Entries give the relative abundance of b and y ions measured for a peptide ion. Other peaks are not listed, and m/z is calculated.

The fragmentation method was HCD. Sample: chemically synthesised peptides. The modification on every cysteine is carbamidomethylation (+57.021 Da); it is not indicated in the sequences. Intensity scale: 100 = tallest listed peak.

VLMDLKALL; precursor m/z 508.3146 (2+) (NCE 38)
132.102, 24 (y1)
213.160, 100 (b2)
245.186, 10 (y2)
444.318, 43 (y4)
459.227, 9 (b4)
557.402, 26 (y5)
771.443, 12 (b7)
803.470, 22 (y7)
916.554, 4 (y8)

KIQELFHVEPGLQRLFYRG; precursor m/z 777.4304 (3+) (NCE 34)
232.140, 2 (y2)
242.186, 7 (b2)
370.245, 6 (b3)
395.204, 3 (y3)
448.753, 4 (b7++)
498.287, 2 (b8++)
499.287, 4 (b4)
542.272, 6 (y4)
555.314, 2 (y9++)
562.809, 2 (b9++)
603.841, 100 (y10++)
611.335, 2 (b10++)
612.372, 6 (b5)
655.356, 9 (y5)
668.362, 24 (y11++)
717.896, 46 (y12++)
759.440, 6 (b6)
786.426, 82 (y13++)
859.960, 81 (y14++)
896.499, 5 (b7)
916.502, 45 (y15++)
981.023, 43 (y16++)
995.567, 5 (b8)
1045.052, 53 (y17++)
1101.595, 19 (y18++)
1124.610, 4 (b9)
1206.674, 11 (y10)

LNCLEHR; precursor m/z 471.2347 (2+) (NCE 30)
175.119, 38 (y1)
228.134, 30 (b2)
312.178, 48 (y2)
357.671, 31 (y5++)
388.165, 20 (b3)
414.693, 52 (y6++)
441.220, 53 (y3)
554.305, 54 (y4)
714.335, 100 (y5)
828.378, 50 (y6)

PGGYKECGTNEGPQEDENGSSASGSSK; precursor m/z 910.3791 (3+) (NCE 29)
147.113, 13 (y1)
155.081, 17 (b2)
212.103, 7 (b3)
234.145, 21 (y2)
321.177, 16 (y3)
375.166, 21 (b4)
378.198, 37 (y4)
465.230, 50 (y5)
503.261, 21 (b5)
532.727, 10 (b10++)
536.267, 26 (y6)
597.248, 25 (b11++)
623.299, 38 (y7)
625.759, 36 (b12++)
632.304, 15 (b6)
674.285, 14 (b13++)
710.332, 25 (y8)
738.315, 34 (b14++)
740.313, 100 (y15++)
767.353, 84 (y9)
768.824, 62 (y16++)
792.334, 16 (b7)
802.836, 44 (b15++)
833.345, 13 (y17++)
849.356, 11 (b8)
860.349, 52 (b16++)
881.396, 67 (y10)
890.367, 11 (y18++)
924.871, 21 (b17++)
950.404, 22 (b9)
981.892, 9 (b18++)
1010.439, 62 (y11)
1049.417, 7 (y21++)
1064.447, 34 (b10)
1113.938, 7 (y22++)
1125.465, 87 (y12)
1176.469, 9 (b23++)
1193.489, 58 (b11)
1250.511, 55 (b12)
1254.508, 69 (y13)
1288.028, 8 (y25++)
1316.539, 10 (y26++)
1382.567, 7 (y14)
1479.619, 22 (y15)
1536.641, 21 (y16)

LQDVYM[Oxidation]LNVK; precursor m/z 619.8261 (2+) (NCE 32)
147.113, 11 (y1)
242.150, 57 (b2)
246.181, 7 (y2)
357.177, 44 (b3)
360.224, 18 (y3)
392.207, 7 (y6++)
441.741, 1 (y7++)
456.245, 1 (b4)
473.308, 21 (y4)
563.284, 3 (y9++)
620.344, 21 (y5)
783.407, 51 (y6)
882.475, 23 (y7)
997.502, 100 (y8)
1092.539, 1 (b9)
1125.561, 12 (y9)

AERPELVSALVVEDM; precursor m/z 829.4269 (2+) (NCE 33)
150.058, 31 (y1)
265.085, 34 (y2)
357.188, 8 (b3)
394.128, 9 (y3)
398.222, 5 (b7++)
441.738, 10 (b8++)
454.241, 3 (b4)
477.256, 31 (b9++)
493.196, 9 (y4)
533.798, 33 (b10++)
696.367, 9 (b6)
795.436, 22 (b7)
882.468, 11 (b8)
953.505, 76 (b9)
1066.589, 100 (b10)
1165.658, 76 (b11)
1264.726, 27 (b12)
1393.769, 10 (b13)
1508.796, 4 (b14)

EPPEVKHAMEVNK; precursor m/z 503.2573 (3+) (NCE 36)
131.081, 6 (y2++)
147.113, 82 (y1)
227.103, 100 (b2)
261.156, 57 (y2)
360.224, 19 (y3)
414.705, 23 (y7++)
489.267, 20 (y4)
592.808, 7 (y10++)
620.307, 22 (y5)
641.335, 29 (y11++)
691.344, 34 (y6)
828.403, 36 (y7)